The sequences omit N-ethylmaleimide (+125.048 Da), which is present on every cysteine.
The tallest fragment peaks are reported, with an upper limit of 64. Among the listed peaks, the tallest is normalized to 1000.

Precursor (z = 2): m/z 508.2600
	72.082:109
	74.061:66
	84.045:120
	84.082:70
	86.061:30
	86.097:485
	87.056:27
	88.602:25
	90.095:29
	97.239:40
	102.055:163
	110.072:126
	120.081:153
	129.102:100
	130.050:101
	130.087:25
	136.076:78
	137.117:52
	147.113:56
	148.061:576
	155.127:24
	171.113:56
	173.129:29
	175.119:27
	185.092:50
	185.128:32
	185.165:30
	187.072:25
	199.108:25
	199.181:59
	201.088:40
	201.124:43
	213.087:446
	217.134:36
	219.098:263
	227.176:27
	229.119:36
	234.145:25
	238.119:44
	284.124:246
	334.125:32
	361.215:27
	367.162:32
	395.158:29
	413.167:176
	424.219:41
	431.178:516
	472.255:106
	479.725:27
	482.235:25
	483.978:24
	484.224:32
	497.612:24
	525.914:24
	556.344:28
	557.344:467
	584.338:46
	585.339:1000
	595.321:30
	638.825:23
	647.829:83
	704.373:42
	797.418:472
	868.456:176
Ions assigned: {"148.061": "y1 +E", "219.098": "y2 +A", "334.125": "y3 +D", "431.178": "y4 +P", "472.255": "b4", "585.339": "b5 +I", "797.418": "b7 +PD", "868.456": "b8 +A", "130.050": "y1-H2O", "201.088": "y2-H2O", "413.167": "y4-H2O", "557.344": "a5", "171.113": "int(GI)", "185.092": "int(PD-CO)", "187.072": "int(DA)", "213.087": "int(PD)", "284.124": "int(PDA)", "74.061": "imm(T)", "84.045": "imm(E-H2O)", "86.097": "imm(L/I)", "102.055": "imm(E)", "120.081": "imm(F)"}
ID: R(+10.01)TFGIPDAE
Est. probability: 99%
Modifications: a heavy SILAC label on R1; Mass error: +4.4 ppm; Intensity explained: 77%; Cleavages seen: 5 of 8; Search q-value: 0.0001; Organism: Drosophila melanogaster; Observed mass: 1014.505 Da

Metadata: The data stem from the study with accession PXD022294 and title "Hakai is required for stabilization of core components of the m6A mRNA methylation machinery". Species sampled: Drosophila melanogaster. Sample conditions: strain: S2R+; material: cells; silac mix: Hakai knockdown (heavy) vs lacZ control knockdown (light), forward. Digest: trypsin. Fragmentation by HCD; spectra measured on Q Exactive Plus.